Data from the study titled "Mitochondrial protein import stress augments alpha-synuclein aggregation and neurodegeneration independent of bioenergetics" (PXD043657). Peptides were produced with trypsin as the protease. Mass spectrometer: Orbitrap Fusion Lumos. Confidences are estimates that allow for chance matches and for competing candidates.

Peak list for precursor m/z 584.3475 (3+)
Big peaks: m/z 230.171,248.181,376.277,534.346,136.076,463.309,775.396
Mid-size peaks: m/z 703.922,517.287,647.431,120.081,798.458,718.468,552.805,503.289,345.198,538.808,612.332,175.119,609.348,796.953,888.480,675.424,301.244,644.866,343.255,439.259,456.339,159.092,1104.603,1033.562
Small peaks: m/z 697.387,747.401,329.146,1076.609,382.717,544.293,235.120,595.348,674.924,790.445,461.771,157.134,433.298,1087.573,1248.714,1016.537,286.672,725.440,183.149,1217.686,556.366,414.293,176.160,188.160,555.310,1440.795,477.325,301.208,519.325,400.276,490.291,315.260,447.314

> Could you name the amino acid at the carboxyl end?
K, lysine.

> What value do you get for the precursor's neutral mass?
Result 1750.021 Da; calc: (m/z − 1.00728) × 3.

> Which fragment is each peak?
m/z 136.076: imm Y
m/z 230.171: tag ion
m/z 286.672: b3++
m/z 345.198: b1+
m/z 376.277: y1+
m/z 463.309: y2+
m/z 517.287: b7++
m/z 534.346: y3+
m/z 544.293: b8-NH3++
m/z 552.805: b8++
m/z 555.310: b3-NH3+
m/z 609.348: b9++
m/z 612.332: b4-NH3+
m/z 644.866: b10++
m/z 647.431: y4+
m/z 703.922: y11++
m/z 718.468: y5+
m/z 775.396: b5-NH3+
m/z 888.480: b6-NH3+
m/z 1016.537: b7-NH3+
m/z 1033.562: b7+
m/z 1076.609: a8+
m/z 1087.573: b8-NH3+
m/z 1104.603: b8+
m/z 1217.686: b9+

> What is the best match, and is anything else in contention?
(tmt)-DARGYLQALASK(tmt)
P(correct): 99%

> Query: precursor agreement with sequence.
The calculated m/z equals 584.3454; accordingly, the error equals +3.6 ppm.